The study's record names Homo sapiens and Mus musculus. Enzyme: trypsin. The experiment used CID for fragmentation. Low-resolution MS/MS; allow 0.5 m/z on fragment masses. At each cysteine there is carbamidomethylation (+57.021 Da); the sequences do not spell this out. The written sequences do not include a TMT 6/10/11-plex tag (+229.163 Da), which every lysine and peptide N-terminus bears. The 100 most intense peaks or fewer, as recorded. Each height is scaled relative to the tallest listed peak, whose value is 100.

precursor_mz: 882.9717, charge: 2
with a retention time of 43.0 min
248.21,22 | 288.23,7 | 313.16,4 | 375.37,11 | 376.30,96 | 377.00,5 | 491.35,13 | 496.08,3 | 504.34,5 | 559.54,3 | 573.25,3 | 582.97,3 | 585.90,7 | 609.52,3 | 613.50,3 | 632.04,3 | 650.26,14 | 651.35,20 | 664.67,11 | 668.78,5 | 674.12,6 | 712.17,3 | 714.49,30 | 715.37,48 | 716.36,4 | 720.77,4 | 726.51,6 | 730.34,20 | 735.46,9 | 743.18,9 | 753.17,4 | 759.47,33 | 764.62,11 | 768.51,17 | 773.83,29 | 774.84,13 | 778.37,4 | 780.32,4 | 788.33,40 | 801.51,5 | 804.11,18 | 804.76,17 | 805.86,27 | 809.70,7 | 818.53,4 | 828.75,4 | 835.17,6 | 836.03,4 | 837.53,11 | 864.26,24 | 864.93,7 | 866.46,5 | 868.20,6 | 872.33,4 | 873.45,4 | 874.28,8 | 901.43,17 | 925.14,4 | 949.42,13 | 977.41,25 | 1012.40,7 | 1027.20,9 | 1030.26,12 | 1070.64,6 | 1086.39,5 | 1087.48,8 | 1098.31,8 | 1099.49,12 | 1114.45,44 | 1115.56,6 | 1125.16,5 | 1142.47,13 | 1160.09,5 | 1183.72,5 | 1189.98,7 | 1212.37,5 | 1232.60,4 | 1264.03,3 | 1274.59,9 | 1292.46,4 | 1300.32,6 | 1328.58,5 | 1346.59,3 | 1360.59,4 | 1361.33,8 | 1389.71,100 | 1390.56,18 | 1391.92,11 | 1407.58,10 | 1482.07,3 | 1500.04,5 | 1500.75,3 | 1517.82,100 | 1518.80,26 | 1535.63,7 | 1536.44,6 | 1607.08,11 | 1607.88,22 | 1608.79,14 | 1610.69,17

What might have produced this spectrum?
FASLSELHCDK
Assignment confidence: high, 99%

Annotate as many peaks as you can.
376.30  y1
491.35  y2
651.35  y3
788.33  y4
901.43  y5
1030.26  y6
377.00  b1
735.46  b5
864.26  b6
977.41  b7
1114.45  b8
1274.59  b9
1389.71  b10
1012.40  y6-H2O
1099.49  y7-H2O
650.26  y9-H2O^2
1115.56  b8 M+1
1390.56  b10 M+1

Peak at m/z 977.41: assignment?
Ion: b7. m/z: 977.41. Corresponds to the first 7 residues (FASLSEL), charge 1+.

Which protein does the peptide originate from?
Hemoglobin subunit beta-2 (Hbb-b2, P02089, Mus musculus), residues 86 to 96; it is shared, with other genes numbering 6.

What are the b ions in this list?
b1, b5, b6, b7, b8, b9 and b10.